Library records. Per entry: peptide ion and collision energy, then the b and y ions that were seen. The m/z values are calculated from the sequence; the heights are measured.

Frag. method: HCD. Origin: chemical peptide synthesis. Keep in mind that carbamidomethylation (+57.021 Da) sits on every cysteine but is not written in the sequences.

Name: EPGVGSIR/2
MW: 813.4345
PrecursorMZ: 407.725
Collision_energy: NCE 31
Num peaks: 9
175.119 10 y1
227.103 1 b2
288.203 4 y2
343.203 8 y7++
375.235 8 y3
432.257 100 y4
531.325 5 y5
588.346 40 y6
685.399 1 y7

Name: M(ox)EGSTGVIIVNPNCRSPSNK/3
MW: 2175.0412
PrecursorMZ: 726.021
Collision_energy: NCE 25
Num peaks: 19
147.113 3 y1
277.085 29 b2
334.107 13 b3
421.139 6 b4
530.254 9 y9++
587.275 8 y10++
636.809 15 y11++
678.276 4 b7
693.351 29 y12++
749.893 49 y13++
799.428 15 y14++
827.938 51 y15++
878.462 26 y16++
921.978 23 y17++
950.489 100 y18++
1015.010 11 y19++
1059.500 11 y9
1173.543 7 y10
1272.611 5 y11

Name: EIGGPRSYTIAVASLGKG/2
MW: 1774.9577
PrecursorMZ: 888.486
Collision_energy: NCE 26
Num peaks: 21
204.134 67 y2
243.134 24 b2
261.156 99 y3
374.240 28 y4
461.272 53 y5
532.309 67 y6
537.783 16 b10++
573.301 99 b11++
622.835 86 b12++
658.354 33 b13++
767.423 83 y16++
823.965 37 y17++
961.474 25 b9
1074.558 36 b10
1145.595 72 b11
1244.663 100 b12
1315.700 53 b13
1402.733 48 b14
1476.817 26 y15
1515.817 90 b15
1572.838 64 b16

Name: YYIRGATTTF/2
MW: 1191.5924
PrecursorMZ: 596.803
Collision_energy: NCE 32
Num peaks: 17
166.086 100 y1
267.134 62 y2
327.134 18 b2
362.692 2 b6++
368.182 2 y3
413.216 2 b7++
440.218 1 b3
463.740 1 b8++
596.319 14 b4
653.341 3 b5
724.378 17 b6
753.389 10 y7
825.425 30 b7
866.473 27 y8
926.473 40 b8
1027.521 26 b9
1029.536 8 y9

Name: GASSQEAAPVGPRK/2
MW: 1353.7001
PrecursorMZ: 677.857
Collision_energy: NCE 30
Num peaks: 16
147.113 10 y1
303.130 11 b4
400.267 15 y3
457.288 28 y4
526.796 15 y10++
560.231 14 b6
570.312 28 y11++
613.828 41 y12++
631.268 18 b7
653.409 100 y6
702.305 30 b8
724.446 36 y7
795.484 56 y8
924.526 51 y9
1052.585 22 y10
1139.617 12 y11